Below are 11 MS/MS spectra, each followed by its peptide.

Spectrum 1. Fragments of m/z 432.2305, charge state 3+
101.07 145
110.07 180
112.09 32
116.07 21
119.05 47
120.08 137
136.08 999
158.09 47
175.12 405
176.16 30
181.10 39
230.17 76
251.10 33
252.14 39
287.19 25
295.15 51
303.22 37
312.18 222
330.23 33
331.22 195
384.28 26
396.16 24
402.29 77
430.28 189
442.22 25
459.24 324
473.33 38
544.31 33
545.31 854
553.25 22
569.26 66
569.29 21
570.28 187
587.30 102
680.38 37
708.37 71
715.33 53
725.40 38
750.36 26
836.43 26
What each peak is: 175.12 = y1 | 312.18 = y2 | 459.24 = y3 | 587.30 = y4 | 750.36 = y5 | 331.22 = b1 | 430.28 = b2 | 545.31 = b3 | 708.37 = b4 | 836.43 = b5 | 158.09 = y1-17 | 295.15 = y2-17 | 442.22 = y3-17 | 569.29 = y4-18 | 570.28 = y4-17 | 303.22 = a1 | 402.29 = a2 | 680.38 = a4 | 101.07 = imm. Q | 110.07 = imm. H | 112.09 = imm. R-17 | 120.08 = imm. F | 136.08 = imm. Y | 230.17 = whole tag
Ranking:
1) (tmt)-TVDYQFHR: confident
Intensity explained: 89% | Bonds covered: 7 of 7 | Order not fixed by the main ion series: none

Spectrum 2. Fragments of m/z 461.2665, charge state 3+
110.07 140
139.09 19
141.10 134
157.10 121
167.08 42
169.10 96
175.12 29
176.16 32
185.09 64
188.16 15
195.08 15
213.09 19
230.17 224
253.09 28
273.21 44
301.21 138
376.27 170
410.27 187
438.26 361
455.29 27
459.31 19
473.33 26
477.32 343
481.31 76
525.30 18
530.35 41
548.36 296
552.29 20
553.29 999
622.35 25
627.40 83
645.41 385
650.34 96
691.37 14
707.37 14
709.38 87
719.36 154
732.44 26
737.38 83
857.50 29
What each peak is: 376.27 = y1 | 477.32 = y2 | 548.36 = y3 | 645.41 = y4 | 732.44 = y5 | 301.21 = b1 | 438.26 = b2 | 553.29 = b3 | 650.34 = b4 | 737.38 = b5 | 459.31 = y2-18 | 530.35 = y3-18 | 627.40 = y4-18 | 719.36 = b5-18 | 273.21 = a1 | 410.27 = a2 | 525.30 = a3 | 622.35 = a4 | 709.38 = a5 | 141.10 = int PA-28 | 157.10 = int PS-28 | 167.08 = int PS-18 | 169.10 = int PA | 185.09 = int PS | 213.09 = int DP | 253.09 = int HD | 110.07 = imm. H | 230.17 = whole tag
Ranking:
1) (tmt)-AHDPSPATK(tmt): confident
Intensity explained: 93% | Bonds covered: 8 of 8 | Order not fixed by the main ion series: none

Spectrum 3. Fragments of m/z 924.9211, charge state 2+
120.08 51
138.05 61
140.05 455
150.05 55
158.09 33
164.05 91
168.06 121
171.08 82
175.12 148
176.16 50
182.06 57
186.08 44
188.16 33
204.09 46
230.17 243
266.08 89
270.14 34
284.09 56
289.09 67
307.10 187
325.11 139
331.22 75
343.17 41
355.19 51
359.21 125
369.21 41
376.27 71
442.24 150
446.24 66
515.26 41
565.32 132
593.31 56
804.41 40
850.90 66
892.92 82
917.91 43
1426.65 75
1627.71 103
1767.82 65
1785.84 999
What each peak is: 175.12 = y1 | 359.21 = b1 | 446.24 = b2 | 593.31 = b3 | 158.09 = y1-17 | 343.17 = y3-17 | 804.41 = b5-64 | 331.22 = a1 | 565.32 = a3 | 892.92 = precursor-64(2+) | 120.08 = imm. F | 230.17 = whole tag
Ranking:
1) (tmt)-ESFM(ox)QFNSSADNAR: fairly confident
Intensity explained: 25% | Bonds covered: 4 of 13 | Order not fixed by the main ion series: M4-A13

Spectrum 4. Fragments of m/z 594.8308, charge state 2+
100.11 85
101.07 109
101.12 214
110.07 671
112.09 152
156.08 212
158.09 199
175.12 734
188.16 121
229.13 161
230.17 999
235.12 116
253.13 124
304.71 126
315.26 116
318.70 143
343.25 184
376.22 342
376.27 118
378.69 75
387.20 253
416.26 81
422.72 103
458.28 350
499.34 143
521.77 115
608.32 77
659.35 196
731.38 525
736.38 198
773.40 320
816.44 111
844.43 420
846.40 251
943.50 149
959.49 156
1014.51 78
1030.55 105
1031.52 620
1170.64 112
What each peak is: 175.12 = y1 | 416.26 = y4 | 731.38 = y7 | 846.40 = y8 | 343.25 = b1 | 458.28 = b2 | 659.35 = b4 | 773.40 = b5 | 844.43 = b6 | 943.50 = b7 | 158.09 = y1-17 | 229.13 = y2-17 | 315.26 = a1 | 816.44 = a6 | 112.09 = imm. R-17 | 230.17 = whole tag
Ranking:
1) (tmt)-LDSNNAVAR: confident
Intensity explained: 53% | Bonds covered: 7 of 8 | Order not fixed by the main ion series: S3-N4

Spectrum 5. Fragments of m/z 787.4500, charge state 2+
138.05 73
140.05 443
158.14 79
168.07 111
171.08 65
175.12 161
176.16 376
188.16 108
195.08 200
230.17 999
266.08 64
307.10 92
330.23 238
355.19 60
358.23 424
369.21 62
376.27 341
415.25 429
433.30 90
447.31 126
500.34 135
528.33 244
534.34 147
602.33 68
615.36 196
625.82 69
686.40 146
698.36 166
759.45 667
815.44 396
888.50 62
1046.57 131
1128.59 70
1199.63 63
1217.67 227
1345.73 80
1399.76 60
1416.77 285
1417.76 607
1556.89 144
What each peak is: 376.27 = y1 | 447.31 = y2 | 534.34 = y3 | 759.45 = y5 | 888.50 = y6 | 1046.57 = y8 | 358.23 = b1 | 415.25 = b2 | 528.33 = b3 | 615.36 = b4 | 686.40 = b5 | 815.44 = b6 | 1199.63 = y10-17 | 330.23 = a1 | 500.34 = a3 | 230.17 = whole tag
Ranking:
1) (tmt)-QGISAEPQSAK(tmt): confident
Intensity explained: 56% | Bonds covered: 9 of 10 | Order not fixed by the main ion series: P7-Q8

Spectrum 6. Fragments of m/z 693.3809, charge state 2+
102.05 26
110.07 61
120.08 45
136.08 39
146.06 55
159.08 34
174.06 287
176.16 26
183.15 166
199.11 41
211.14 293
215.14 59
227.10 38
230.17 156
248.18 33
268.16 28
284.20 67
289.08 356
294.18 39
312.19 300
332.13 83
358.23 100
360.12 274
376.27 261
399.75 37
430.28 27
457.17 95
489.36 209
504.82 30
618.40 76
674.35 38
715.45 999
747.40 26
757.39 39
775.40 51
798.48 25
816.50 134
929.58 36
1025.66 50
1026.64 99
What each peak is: 376.27 = y1 | 489.36 = y2 | 618.40 = y3 | 715.45 = y4 | 816.50 = y5 | 929.58 = y6 | 1026.64 = y7 | 174.06 = b1 | 289.08 = b2 | 360.12 = b3 | 457.17 = b4 | 798.48 = y5-18 | 399.75 = y5-18(2+) | 504.82 = y7-18(2+) | 146.06 = a1 | 332.13 = a3 | 183.15 = int PL-28 | 199.11 = int TP | 211.14 = int PL | 215.14 = int LT | 227.10 = int PE | 294.18 = int PLT-18 | 312.19 = int PLT | 102.05 = imm. E | 230.17 = whole tag
Ranking:
1) (ac)-MDAPLTPELK(tmt): confident
Intensity explained: 86% | Bonds covered: 9 of 9 | Order not fixed by the main ion series: none

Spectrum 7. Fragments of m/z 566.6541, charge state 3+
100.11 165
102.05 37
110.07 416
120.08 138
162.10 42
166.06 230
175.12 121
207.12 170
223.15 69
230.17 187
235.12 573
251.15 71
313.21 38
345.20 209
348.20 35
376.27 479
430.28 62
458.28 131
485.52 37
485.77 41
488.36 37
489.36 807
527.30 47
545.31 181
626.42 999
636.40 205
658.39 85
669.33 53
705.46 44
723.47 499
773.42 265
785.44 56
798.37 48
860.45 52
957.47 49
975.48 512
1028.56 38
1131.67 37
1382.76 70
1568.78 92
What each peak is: 376.27 = y1 | 489.36 = y2 | 626.42 = y3 | 723.47 = y4 | 345.20 = b1 | 458.28 = b2 | 545.31 = b3 | 658.39 = b4 | 773.42 = b5 | 860.45 = b6 | 975.48 = b7 | 705.46 = y4-18 | 527.30 = b3-18 | 957.47 = b7-18 | 430.28 = a2 | 207.12 = int PH-28 | 223.15 = int HL-28 | 235.12 = int PH | 251.15 = int HL | 348.20 = int PHL | 110.07 = imm. H | 230.17 = whole tag
Ranking:
1) (tmt)-DISLDSDPHLK(tmt): confident
Intensity explained: 80% | Bonds covered: 10 of 10 | Order not fixed by the main ion series: none

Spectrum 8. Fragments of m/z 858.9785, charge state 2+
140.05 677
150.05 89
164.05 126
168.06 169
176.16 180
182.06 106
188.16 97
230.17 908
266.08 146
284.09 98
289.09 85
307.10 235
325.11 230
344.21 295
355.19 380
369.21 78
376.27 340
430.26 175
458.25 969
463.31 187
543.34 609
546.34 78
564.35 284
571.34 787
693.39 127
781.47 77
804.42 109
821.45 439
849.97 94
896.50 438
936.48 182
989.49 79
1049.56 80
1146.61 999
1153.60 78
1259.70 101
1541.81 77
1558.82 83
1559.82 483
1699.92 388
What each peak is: 376.27 = y1 | 463.31 = y2 | 564.35 = y3 | 693.39 = y4 | 821.45 = y5 | 936.48 = y6 | 1049.56 = y7 | 1146.61 = y8 | 1259.70 = y9 | 344.21 = b1 | 458.25 = b2 | 571.34 = b3 | 781.47 = b5 | 896.50 = b6 | 1153.60 = b8 | 546.34 = y3-18 | 804.42 = y5-17 | 430.26 = a2 | 543.34 = a3 | 849.97 = precursor-18(2+) | 230.17 = whole tag
Ranking:
1) (tmt)-NNLPLDQETSK(tmt): confident
Intensity explained: 66% | Bonds covered: 10 of 10 | Order not fixed by the main ion series: none

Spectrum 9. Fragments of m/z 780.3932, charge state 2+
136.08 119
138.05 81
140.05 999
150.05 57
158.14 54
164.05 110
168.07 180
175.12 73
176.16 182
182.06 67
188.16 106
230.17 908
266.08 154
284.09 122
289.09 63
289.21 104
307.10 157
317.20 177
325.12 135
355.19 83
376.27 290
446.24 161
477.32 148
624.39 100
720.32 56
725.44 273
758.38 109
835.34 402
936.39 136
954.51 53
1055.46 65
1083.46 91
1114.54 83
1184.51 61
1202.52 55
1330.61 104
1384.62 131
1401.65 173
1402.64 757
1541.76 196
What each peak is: 376.27 = y1 | 477.32 = y2 | 624.39 = y3 | 725.44 = y4 | 954.51 = y6 | 1114.54 = y7 | 317.20 = b1 | 446.24 = b2 | 720.32 = b4 | 835.34 = b5 | 936.39 = b6 | 1083.46 = b7 | 1184.51 = b8 | 289.21 = a1 | 1055.46 = a7 | 230.17 = whole tag
Ranking:
1) (tmt)-SEC(cam)NDTFTK(tmt): confident
Intensity explained: 42% | Bonds covered: 8 of 8 | Order not fixed by the main ion series: none

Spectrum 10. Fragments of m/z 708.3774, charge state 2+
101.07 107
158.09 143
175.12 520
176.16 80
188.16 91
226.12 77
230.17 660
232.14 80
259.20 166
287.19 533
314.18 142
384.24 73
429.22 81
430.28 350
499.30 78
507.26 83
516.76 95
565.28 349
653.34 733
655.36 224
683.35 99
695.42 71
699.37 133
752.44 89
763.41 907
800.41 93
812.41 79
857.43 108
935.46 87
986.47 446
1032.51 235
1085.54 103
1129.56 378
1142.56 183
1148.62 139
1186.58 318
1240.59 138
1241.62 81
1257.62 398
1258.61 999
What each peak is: 175.12 = y1 | 430.28 = y4 | 763.41 = y7 | 935.46 = y9 | 1032.51 = y10 | 516.76 = y10(2+) | 1129.56 = y11 | 565.28 = y11(2+) | 287.19 = b1 | 384.24 = b2 | 653.34 = b5 | 800.41 = b6 | 857.43 = b7 | 986.47 = b8 | 1085.54 = b9 | 1142.56 = b10 | 1241.62 = b11 | 158.09 = y1-17 | 314.18 = y3-17 | 259.20 = a1 | 699.37 = precursor-18(2+) | 230.17 = whole tag
Ranking:
1) (tmt)-GPPGDFGEVGVR: confident
Intensity explained: 67% | Bonds covered: 10 of 11 | Order not fixed by the main ion series: G4-D5

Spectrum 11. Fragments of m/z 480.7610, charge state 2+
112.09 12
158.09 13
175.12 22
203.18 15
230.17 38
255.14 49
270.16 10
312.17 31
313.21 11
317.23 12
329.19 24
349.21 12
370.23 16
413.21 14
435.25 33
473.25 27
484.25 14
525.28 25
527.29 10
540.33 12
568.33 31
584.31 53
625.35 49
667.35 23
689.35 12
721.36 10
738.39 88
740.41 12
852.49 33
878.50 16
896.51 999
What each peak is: 175.12 = y1 | 329.19 = y3 | 527.29 = y5 | 584.31 = y6 | 689.35 = b5 | 158.09 = y1-17 | 255.14 = y2-17 | 312.17 = y3-17 | 413.21 = y4-17 | 370.23 = b2-64 | 568.33 = b4-64 | 625.35 = b5-64 | 112.09 = imm. R-17 | 230.17 = whole tag
Ranking:
1) (tmt)-M(ox)GPTGPR: fairly confident
Intensity explained: 22% | Bonds covered: 5 of 6 | Order not fixed by the main ion series: P3-T4

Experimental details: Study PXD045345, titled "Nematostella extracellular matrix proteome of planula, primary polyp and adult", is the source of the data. The material is from Nematostella vectensis. Digest: trypsin. Acquisition was done on Q Exactive.